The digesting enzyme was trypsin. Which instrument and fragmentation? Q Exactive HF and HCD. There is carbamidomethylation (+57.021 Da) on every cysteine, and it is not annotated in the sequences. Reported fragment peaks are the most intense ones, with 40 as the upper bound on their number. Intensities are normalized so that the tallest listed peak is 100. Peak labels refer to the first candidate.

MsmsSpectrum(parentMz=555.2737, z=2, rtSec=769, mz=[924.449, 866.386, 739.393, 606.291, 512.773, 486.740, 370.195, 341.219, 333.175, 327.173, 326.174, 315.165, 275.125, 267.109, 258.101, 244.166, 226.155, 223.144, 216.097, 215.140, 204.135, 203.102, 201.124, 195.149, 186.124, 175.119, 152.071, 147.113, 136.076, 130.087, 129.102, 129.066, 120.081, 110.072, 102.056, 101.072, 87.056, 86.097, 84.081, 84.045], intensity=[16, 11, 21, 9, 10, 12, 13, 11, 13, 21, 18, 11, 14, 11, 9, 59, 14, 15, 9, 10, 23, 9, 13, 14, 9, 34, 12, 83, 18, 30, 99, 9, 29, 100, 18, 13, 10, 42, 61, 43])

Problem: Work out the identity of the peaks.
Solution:
y1 +K 147.113
y2 +P 244.166
y8(2+) 486.740
b2 +HH 275.125
b4(2+) +EE 267.109
b7 +YVA 866.386
y1-H2O 129.102
y1-NH3 130.087
y2-H2O 226.155
b4-H2O(2+) 258.101
imm(E-H2O) 84.045
imm(K-NH3) 84.081
imm(E) 102.056
imm(H) 110.072
imm(Y) 136.076

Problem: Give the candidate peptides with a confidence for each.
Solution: HHEEYVAPK 0.99

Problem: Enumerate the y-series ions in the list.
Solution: y1, y2 and y8.